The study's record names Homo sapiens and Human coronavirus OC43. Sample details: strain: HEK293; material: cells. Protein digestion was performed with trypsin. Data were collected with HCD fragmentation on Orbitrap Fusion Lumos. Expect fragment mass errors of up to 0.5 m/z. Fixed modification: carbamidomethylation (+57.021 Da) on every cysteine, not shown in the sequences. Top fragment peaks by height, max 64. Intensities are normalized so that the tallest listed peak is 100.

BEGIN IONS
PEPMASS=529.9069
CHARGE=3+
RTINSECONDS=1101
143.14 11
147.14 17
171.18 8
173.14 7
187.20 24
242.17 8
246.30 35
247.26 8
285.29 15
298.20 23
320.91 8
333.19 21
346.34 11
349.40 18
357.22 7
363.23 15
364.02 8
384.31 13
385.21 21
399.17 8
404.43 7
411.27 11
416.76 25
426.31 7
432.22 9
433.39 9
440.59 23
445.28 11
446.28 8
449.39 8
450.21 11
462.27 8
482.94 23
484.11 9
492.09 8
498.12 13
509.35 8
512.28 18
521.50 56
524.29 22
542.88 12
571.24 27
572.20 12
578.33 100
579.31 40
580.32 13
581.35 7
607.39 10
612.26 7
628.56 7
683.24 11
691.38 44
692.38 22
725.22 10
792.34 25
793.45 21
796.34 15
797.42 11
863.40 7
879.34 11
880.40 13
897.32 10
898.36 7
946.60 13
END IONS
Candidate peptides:
1. LCHCPGATIGCDVK (0.99)
Modified residues: only the fixed ones
Precursor error: -0.9 ppm
Intensity explained: 48%
Bonds covered: 9 of 13
Protein match: PHD finger protein 6 (PHF6, Q8IWS0)
Protein positions: 84-97
Taxon: Homo sapiens
Precursor neutral mass: 1586.699 Da
Specificity: one end was not made by the enzyme
Order not shown by the fragments: L1-H3, P5-G6, C11-D12
Marked peaks: y1 (147.14), y2 (246.30), y6^2+ (346.34), b6^2+ (363.23), b3 (411.27), y8^2+ (432.22), b8^2+ (449.39), y10^2+ (509.35), y4 (521.50), b4 (571.24), b4 M+1 (572.20), y5 (578.33), y5 M+1 (579.31), y6 (691.38), y6 M+1 (692.38), b6 (725.22), y7 (792.34), b7 (796.34), y8 (863.40), b8-18 (879.34), b8 (897.32), b8 M+1 (898.36)